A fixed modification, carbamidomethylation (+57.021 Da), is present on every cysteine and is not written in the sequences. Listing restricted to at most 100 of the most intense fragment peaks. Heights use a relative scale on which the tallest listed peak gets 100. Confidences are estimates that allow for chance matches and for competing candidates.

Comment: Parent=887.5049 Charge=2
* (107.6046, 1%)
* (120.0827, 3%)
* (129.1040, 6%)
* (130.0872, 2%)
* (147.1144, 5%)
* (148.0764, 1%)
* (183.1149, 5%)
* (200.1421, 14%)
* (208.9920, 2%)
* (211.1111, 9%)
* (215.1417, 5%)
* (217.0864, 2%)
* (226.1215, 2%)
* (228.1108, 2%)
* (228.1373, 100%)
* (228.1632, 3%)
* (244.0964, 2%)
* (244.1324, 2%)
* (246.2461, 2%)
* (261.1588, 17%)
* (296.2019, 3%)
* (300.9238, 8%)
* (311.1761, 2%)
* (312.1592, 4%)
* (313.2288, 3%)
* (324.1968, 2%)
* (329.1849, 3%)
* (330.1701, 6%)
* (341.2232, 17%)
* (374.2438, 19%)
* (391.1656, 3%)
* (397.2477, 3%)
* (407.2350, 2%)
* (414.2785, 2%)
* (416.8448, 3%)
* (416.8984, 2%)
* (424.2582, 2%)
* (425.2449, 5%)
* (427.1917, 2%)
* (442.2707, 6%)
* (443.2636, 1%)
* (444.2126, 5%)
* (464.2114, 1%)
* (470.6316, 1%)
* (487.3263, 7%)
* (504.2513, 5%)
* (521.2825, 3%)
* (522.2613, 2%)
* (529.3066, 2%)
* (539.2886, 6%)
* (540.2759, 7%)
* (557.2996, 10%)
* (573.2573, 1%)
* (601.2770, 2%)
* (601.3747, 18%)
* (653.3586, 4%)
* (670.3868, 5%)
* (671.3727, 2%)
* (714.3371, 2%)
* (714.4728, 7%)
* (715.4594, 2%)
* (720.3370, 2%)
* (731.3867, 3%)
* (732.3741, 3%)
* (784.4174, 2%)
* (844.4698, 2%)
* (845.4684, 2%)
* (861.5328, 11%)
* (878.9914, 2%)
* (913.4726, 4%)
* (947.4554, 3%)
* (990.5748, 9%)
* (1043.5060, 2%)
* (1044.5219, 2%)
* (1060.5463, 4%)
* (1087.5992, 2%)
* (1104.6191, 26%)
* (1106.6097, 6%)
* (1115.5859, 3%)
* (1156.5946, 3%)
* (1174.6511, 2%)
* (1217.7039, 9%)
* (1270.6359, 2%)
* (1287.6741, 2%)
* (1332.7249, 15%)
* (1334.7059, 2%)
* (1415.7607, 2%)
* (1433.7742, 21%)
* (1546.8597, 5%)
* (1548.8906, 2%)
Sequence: LNITDINEFINILNK
Estimated confidence: 98%
Could also be: n/a
Monoisotopic mass: 1772.9672 Da | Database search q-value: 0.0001 | Neutral mass: 1772.995 Da | Residues whose order the peaks leave open: L1-N2
Peak labels:
imm. F	120.08
y1-H2O	129.10
y1-NH3	130.09
y1	147.11
a2	200.14
b2-NH3	211.11
IT internal	215.14
TD internal	217.09
b2	228.14
NE internal	244.10
y2-NH3	244.13
y2	261.16
NIT-H2O internal	311.18
ITD-H2O internal	312.16
a3	313.23
b3-NH3	324.20
NIT internal	329.18
ITD internal	330.17
b3	341.22
y3	374.24
NEF internal	391.17
a4	414.28
b4-H2O	424.26
b4-NH3	425.24
b4	442.27
NITD internal	444.21
y4	487.33
INEF internal	504.25
a5	529.31
b5-H2O	539.29
b5-NH3	540.28
b5	557.30
y5	601.37
b6-NH3	653.36
b6	670.39
y7	861.53
parent-NH3^2	878.99
b8	913.47
y8	990.57
b9	1060.55
y9-NH3	1087.60
y9	1104.62
b10-NH3	1156.59
y10	1217.70
b11-NH3	1270.64
b11	1287.67
y11	1332.72
y12-H2O	1415.76
y12	1433.77
y13	1546.86

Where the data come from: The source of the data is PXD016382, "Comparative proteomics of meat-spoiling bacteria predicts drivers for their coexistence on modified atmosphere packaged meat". Recorded for this sample: material: bacterial cells; medium: meat simulation medium; time: exponential growth phase. Digestion enzyme: trypsin. The fragmentation method was HCD, and the measurements were made on Q Exactive HF-X.